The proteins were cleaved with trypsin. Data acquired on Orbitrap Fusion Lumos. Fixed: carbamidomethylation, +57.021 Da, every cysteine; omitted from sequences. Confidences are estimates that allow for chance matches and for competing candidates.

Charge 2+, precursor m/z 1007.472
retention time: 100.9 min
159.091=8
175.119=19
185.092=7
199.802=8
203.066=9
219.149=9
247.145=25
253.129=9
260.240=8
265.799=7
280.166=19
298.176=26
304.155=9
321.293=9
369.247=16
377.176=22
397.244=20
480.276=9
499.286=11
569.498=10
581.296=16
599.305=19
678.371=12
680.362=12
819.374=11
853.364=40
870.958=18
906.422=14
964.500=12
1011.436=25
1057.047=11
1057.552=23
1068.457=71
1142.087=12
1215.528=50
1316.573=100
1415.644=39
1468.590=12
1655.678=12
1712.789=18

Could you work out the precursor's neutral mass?
Multiplying (m/z − 1.00728) by 2 gives a neutral mass of 2012.929 Da.

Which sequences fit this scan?
  SDVPSLVTFGGTPYTDSDR: 0.99

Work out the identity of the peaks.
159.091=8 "none"
175.119=19 "y(1)"
185.092=7 "internal-PS"
199.802=8 "none"
203.066=9 "b(2)"
219.149=9 "none"
247.145=25 "none"
253.129=9 "none"
260.240=8 "none"
265.799=7 "none"
280.166=19 "internal-PSL-H2O"
298.176=26 "internal-PSL"
304.155=9 "none"
321.293=9 "none"
369.247=16 "none"
377.176=22 "y(3)"
397.244=20 "internal-VPSL"
480.276=9 "none"
499.286=11 "none"
569.498=10 "none"
581.296=16 "b(6)-H2O"
599.305=19 "b(6)"
678.371=12 "none"
680.362=12 "b(7)-H2O"
819.374=11 "none"
853.364=40 "y(7)"
870.958=18 "none"
906.422=14 "none"
964.500=12 "none"
1011.436=25 "y(9)"
1057.047=11 "none"
1057.552=23 "none"
1068.457=71 "y(10)"
1142.087=12 "none"
1215.528=50 "y(11)"
1316.573=100 "y(12)"
1415.644=39 "y(13)"
1468.590=12 "none"
1655.678=12 "none"
1712.789=18 "y(16)"

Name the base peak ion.
The annotation at m/z 1316.573 is y(12), which stands for the last 12 residues (TFGGTPYTDSDR), charge 1+.